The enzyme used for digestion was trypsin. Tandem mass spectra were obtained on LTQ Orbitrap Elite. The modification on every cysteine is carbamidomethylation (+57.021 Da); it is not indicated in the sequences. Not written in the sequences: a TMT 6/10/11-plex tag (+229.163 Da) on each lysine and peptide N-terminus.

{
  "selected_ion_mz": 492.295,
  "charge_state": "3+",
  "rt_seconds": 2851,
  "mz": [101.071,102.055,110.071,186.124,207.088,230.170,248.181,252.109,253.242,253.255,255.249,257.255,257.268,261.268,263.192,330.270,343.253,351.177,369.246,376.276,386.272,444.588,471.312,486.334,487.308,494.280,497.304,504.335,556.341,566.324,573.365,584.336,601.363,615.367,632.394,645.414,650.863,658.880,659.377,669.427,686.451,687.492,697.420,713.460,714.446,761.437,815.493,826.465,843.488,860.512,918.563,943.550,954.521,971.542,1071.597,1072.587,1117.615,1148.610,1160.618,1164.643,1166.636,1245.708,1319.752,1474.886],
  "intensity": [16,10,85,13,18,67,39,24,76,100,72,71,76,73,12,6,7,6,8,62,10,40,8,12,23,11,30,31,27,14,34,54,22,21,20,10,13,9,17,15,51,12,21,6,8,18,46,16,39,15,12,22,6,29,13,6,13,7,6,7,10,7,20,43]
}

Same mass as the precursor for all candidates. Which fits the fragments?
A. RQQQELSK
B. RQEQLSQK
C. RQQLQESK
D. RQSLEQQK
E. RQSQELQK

Option D. For the b and y ions, the match counts are 2 for A, 4 for B, 2 for C, 9 for D and 5 for E.

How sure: 99%
Matched peaks: 101.071 immonium Q | 102.055 immonium E | 230.170 tag ion | 376.276 y1 | 386.272 b1 | 486.334 a2 | 487.308 y2-NH3 | 497.304 b2-NH3 | 504.335 y2 | 573.365 a3 | 584.336 b3-NH3 | 601.363 b3 | 615.367 y3-NH3 | 632.394 y3 | 686.451 a4 | 697.420 b4-NH3 | 714.446 b4 | 761.437 y4 | 815.493 a5 | 826.465 b5-NH3 | 843.488 b5 | 943.550 y6-H2O | 954.521 b6-NH3 | 971.542 b6 | 1071.597 y7-H2O | 1072.587 y7-NH3